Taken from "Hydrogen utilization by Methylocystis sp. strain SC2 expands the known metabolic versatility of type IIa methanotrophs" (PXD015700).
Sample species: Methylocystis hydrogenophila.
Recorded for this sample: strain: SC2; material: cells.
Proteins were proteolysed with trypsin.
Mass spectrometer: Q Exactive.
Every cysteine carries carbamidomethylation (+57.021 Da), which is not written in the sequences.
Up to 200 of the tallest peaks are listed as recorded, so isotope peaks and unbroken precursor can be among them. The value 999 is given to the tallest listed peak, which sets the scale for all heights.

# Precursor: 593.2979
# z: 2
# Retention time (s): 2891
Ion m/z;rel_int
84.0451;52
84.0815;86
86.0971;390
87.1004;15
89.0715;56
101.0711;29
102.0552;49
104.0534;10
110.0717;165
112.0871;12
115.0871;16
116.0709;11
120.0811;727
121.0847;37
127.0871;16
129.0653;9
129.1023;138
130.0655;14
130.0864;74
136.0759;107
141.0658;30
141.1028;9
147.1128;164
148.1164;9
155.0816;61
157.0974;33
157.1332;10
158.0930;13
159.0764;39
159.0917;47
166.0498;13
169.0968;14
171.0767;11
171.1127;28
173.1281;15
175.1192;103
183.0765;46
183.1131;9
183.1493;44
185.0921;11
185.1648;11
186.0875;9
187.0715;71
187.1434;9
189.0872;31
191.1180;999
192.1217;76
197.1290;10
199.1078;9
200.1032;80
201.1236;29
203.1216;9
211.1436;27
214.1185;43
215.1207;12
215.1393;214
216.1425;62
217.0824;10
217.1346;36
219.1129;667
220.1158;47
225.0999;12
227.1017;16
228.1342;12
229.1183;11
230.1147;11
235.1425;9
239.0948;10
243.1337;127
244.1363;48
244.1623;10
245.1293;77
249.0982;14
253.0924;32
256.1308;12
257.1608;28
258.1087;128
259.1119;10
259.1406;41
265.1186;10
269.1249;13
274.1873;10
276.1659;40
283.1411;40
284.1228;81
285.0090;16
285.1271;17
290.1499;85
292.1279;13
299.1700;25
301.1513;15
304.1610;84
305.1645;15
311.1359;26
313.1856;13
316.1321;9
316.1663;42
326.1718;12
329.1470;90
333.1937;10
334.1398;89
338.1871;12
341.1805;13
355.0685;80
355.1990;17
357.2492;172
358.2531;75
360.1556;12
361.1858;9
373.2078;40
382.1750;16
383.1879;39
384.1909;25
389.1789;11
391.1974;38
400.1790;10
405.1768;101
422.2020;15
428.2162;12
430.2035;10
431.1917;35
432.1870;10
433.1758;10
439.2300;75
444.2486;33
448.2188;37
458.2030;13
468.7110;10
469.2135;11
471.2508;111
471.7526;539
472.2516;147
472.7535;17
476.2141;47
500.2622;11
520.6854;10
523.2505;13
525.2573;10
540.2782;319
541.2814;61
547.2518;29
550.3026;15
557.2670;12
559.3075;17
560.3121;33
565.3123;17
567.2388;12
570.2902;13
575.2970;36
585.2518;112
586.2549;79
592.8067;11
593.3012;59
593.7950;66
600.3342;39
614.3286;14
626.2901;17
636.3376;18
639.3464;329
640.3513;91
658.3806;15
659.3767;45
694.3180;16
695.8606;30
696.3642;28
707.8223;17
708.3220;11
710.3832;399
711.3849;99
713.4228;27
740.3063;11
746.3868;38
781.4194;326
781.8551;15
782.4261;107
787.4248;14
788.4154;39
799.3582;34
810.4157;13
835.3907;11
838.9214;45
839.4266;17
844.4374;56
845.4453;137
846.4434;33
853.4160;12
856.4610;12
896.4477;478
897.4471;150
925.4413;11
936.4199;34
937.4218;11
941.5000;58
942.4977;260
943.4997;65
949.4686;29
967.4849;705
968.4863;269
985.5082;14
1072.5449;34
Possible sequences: {"AFADAAVTYTR": "confident"}
Monoisotopic mass: 1184.5826 Da
Error: -1.1 ppm
Interpreted peaks:
  112.0871 imm. R-NH3
  120.0811 imm. F
  121.0847 imm. F 13C
  136.0759 imm. Y
  158.0930 y(1)-NH3
  159.0764 AD-CO internal
  171.1127 AV internal
  173.1281 VT-CO internal
  175.1192 y(1)
  183.1131 VT-H2O internal
  187.0715 AD internal
  191.1180 a(2)
  192.1217 a(2) 13C
  201.1236 VT internal
  219.1129 b(2)
  220.1158 b(2) 13C
  258.1087 ADA internal
  259.1119 ADA internal 13C
  259.1406 y(2)-NH3
  265.1186 TY internal
  276.1659 y(2)
  290.1499 b(3)
  329.1470 ADAA internal
  334.1398 FAD internal
  405.1768 b(4)
  422.2020 y(3)-NH3
  439.2300 y(3)
  448.2188 a(5)
  458.2030 b(5)-H2O
  476.2141 b(5)
  523.2505 y(4)-NH3
  540.2782 y(4)
  541.2814 y(4) 13C
  547.2518 b(6)
  593.3012 prec++
  639.3464 y(5)
  640.3513 y(5) 13C
  710.3832 y(6)
  711.3849 y(6) 13C
  781.4194 y(7)
  782.4261 y(7) 13C
  896.4477 y(8)
  897.4471 y(8) 13C
  949.4686 y(9)-H2O
  967.4849 y(9)
  968.4863 y(9) 13C